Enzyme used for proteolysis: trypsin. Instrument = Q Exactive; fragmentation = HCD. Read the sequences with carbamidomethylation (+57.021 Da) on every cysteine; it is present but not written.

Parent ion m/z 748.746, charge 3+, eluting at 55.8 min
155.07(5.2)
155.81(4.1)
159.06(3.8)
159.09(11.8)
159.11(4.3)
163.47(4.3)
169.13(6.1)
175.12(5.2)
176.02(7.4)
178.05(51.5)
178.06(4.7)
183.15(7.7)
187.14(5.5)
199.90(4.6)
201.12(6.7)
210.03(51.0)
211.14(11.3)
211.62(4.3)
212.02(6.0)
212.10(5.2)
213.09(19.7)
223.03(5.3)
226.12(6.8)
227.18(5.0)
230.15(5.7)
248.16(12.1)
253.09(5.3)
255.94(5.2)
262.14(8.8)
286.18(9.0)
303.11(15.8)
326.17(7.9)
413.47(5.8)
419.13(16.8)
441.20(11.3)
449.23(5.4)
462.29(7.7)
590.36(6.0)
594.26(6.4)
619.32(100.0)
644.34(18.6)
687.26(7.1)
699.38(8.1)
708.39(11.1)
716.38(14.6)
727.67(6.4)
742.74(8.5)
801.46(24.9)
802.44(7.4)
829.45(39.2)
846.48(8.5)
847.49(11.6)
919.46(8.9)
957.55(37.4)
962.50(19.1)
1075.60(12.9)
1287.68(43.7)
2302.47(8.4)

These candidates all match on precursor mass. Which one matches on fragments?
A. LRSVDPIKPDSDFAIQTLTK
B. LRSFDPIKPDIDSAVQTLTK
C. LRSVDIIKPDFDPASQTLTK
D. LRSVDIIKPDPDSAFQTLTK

Answer: B, LRSFDPIKPDIDSAVQTLTK.

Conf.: high
Fragment assignments:
mz,ion
183.15,PI-CO internal
211.14,PI internal
213.09,DP internal
230.15,y2-H2O
248.16,y2
326.17,DPI internal
441.20,PDID internal
462.29,y4
590.36,y5
619.32,b5
644.34,y12++
699.38,b12++
708.39,y13++
716.38,b6
742.74,prec-H2O+++
801.46,a7
829.45,b7
847.49,y8
957.55,b8
962.50,y9
1075.60,y10
1287.68,y12